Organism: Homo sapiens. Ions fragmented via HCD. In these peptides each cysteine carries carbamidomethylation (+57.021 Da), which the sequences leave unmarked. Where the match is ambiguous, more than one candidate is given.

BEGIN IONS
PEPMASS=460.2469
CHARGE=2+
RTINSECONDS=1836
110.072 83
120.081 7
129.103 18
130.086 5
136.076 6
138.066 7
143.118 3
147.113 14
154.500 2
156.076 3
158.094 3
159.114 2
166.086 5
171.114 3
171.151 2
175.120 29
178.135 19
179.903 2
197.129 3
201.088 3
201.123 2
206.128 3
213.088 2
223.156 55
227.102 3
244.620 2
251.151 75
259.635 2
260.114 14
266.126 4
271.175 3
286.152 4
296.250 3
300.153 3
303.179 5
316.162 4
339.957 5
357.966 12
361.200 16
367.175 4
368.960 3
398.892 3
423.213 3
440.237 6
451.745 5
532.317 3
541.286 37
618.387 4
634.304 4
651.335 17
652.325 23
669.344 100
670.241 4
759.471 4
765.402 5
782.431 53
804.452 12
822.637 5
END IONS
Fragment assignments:
175.120: y1
303.179: y2
440.237: y3
541.286: y4
669.344: y5
782.431: y6
251.151: b2
158.094: y1-17
286.152: y2-17
423.213: y3-17
651.335: y5-18
652.325: y5-17
765.402: y6-17
361.200: b3-18
300.153: b5-18^2
223.156: a2
266.126: internal-HQ
367.175: internal-QTH
110.072: H immonium
Top hit: HLQTHQR
Confidence: near certain
Mods: none
Formula: C38H62N16O11
Calculated monoisotopic mass: 918.4784 Da
Precursor mass error: +0.9 ppm
Bond coverage: 6 of 6
Order taken from the database: none